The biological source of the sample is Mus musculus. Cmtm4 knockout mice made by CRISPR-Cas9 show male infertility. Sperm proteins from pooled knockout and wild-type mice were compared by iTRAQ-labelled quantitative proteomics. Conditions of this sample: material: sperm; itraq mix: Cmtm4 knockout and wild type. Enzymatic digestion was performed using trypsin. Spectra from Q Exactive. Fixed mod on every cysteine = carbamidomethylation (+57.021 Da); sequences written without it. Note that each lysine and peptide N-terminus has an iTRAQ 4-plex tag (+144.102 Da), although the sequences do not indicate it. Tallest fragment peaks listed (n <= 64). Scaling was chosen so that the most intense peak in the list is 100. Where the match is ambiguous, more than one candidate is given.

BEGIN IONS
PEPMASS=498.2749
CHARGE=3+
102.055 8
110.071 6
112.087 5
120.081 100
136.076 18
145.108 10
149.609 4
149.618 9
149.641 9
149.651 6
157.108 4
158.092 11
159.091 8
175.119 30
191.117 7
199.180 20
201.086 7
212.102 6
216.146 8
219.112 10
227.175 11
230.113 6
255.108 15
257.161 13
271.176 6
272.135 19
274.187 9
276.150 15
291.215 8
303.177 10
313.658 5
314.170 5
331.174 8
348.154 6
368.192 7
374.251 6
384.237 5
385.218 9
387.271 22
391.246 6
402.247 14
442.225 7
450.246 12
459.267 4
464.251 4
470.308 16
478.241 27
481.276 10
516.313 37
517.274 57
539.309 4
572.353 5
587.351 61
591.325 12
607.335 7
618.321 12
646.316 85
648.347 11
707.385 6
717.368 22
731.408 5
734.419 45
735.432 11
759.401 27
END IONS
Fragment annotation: 175.119 (y1), 274.187 (y2), 387.271 (y3), 516.313 (y4), 587.351 (y5), 734.419 (y6), 216.146 (b1), 303.177 (b2), 402.247 (b3), 517.274 (b4), 646.316 (b5), 759.401 (b6), 157.108 (y1-H2O), 158.092 (y1-NH3), 257.161 (y2-NH3), 384.237 (b3-H2O), 374.251 (a3), 618.321 (a5), 731.408 (a6), 191.117 (internal-FA-CO), 201.086 (internal-AE), 219.112 (internal-FA), 314.170 (internal-AEI), 348.154 (internal-FAE), 102.055 (imm. E), 112.087 (imm. R-NH3), 120.081 (imm. F), 145.108 (whole tag)
Rank 1: ASVDELFAEIVR [confident, 99%]
Mods: only the fixed ones | Elemental formula: C64[13C]3H109N16[15N]O21 | Error: -1.8 ppm | Share of listed intensity explained: 63% | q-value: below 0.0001 | From protein: Ras-related protein Rap-2b (Rap2b, P61226) | Precursor neutral mass: 1491.803 Da | Stretches of unproven order: none